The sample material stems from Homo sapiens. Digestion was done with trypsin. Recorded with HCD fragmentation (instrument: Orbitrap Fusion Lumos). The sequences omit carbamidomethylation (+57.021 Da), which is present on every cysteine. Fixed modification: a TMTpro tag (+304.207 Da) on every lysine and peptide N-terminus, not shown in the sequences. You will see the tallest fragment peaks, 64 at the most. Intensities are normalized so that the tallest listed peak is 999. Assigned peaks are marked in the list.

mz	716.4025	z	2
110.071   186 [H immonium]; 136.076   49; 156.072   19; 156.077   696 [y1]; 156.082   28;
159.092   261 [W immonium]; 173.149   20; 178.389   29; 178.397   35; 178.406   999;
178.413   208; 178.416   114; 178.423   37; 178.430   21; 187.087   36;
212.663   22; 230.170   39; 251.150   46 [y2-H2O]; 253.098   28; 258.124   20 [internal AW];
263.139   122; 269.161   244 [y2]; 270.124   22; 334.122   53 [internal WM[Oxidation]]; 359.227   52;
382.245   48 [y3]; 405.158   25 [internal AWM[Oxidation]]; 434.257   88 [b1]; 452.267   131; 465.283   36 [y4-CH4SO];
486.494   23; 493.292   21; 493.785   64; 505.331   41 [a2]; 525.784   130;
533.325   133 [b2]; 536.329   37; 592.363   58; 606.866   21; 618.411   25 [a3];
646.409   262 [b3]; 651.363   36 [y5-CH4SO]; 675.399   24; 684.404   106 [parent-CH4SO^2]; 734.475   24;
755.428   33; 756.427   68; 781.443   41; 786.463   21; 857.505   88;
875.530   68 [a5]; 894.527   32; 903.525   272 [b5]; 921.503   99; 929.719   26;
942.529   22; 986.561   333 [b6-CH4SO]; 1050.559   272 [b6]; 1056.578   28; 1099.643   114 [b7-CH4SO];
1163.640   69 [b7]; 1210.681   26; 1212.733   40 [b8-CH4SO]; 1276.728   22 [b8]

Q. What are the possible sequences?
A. EVLAWM[Oxidation]ILH
Confidence: high
Competing matches: none close

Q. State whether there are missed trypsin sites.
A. It has none.

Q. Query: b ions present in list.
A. b1, b2, b3, b5, b6, b7 and b8.

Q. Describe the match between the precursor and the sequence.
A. m/z calculated: 716.4031. Resulting error: -0.8 ppm.

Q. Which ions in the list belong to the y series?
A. y1, y2 and y3.